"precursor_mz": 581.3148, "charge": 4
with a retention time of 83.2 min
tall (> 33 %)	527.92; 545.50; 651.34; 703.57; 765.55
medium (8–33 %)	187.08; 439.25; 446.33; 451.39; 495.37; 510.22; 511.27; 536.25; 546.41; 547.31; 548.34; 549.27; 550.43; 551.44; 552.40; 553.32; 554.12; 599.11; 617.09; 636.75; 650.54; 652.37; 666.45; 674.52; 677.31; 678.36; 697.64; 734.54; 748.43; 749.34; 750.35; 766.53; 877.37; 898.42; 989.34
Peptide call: DVSLLHKPTTQISDFH(cam)VATR
Conf.: unlikely
Other possibilities: DVSLLHKPTTQISD(cam)FHVATR (unlikely)
Neutral mass: 2321.230 Da
Fragment annotation under the best match:
ion	m/z
a2	187.08
y8 2+	495.37
b5-H2O	510.22
b5	527.92
y14 3+	553.32
y15 3+	599.11
y16 3+	636.75
y11 2+	666.45
y17 3+	674.52
y18 3+	703.57
y13 2+	765.55
y15 2+	898.42
y8	989.34

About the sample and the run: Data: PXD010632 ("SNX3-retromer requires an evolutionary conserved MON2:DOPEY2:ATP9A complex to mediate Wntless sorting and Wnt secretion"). The analysed material came from Homo sapiens. Conditions of this sample: strain: RPE-1; material: cell lysate; extract: GFP nanotrap immunoprecipitation; silac channels: GFP (light), GFP-SNX3 (medium), GFP-SNX12 (heavy). enzyme=trypsin. Instrument used: LTQ Orbitrap Velos. Fragmentation used: CID. Expect fragment mass errors of up to 0.5 m/z.